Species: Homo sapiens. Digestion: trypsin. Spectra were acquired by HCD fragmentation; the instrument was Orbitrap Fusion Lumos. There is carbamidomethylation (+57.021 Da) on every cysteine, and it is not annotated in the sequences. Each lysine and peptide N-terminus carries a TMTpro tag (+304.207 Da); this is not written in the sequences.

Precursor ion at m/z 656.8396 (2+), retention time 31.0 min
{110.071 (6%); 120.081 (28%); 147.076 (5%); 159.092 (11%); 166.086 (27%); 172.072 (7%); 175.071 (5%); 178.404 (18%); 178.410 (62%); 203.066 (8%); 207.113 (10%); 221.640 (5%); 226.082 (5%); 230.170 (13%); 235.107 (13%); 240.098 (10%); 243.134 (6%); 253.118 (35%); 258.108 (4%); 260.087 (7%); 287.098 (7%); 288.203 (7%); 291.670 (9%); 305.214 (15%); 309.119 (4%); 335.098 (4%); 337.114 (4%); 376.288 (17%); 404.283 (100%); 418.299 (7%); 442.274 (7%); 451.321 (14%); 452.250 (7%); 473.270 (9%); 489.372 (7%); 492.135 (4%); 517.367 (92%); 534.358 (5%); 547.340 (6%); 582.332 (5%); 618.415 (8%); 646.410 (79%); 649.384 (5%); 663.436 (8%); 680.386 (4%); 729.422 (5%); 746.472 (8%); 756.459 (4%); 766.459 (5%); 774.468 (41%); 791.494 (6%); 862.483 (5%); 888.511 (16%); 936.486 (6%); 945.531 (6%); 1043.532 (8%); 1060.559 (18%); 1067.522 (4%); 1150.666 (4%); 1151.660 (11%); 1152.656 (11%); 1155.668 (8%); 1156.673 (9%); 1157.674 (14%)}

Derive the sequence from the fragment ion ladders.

The precursor, m/z 656.8396 with charge state 2+, has neutral mass 1311.665 Da.

For the b series, read from the N-terminus and start from a proton (1.007):
b1 404.283: +403.276 = V with the terminal +304.21
b2 517.367: +113.084 = L/I
b3 646.410: +129.043 = E
b4 774.468: +128.058 = Q
b5 888.511: +114.043 = N
b6 945.531: +57.020 = G
b7 1060.559: +115.028 = D
The whole peptide (MH+ - H2O) lies 234.10 above the last b ion, matching a gap that may be A + Y, or F + S, or H + P (this step gives no order)

The steps fix VLEQNGD<234.10>, where a mass stands for residues that they leave open. Read L as L or I.

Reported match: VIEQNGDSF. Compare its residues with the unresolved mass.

234.10 = SF (calculated 234.100)
Total: 1311.663 Da calculated, 1311.665 Da from the precursor.

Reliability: 99%
Annotated peaks: F immonium (120.081), y1 (166.086), int. NG (172.072), int. DS-CO (175.071), int. DS (203.066), y2-H2O (235.107), int. EQ-H2O (240.098), int. IE (243.134), y2 (253.118), int. EQ (258.108), int. GDS (260.087), int. NGD (287.098), intact tag (305.214), a1 (376.288), b1 (404.283), a2 (489.372), b2 (517.367), a3 (618.415), b3 (646.410), a4 (746.472), b4-H2O (756.459), b4 (774.468), b5 (888.511), b6 (945.531), b7-NH3 (1043.532), b7 (1060.559)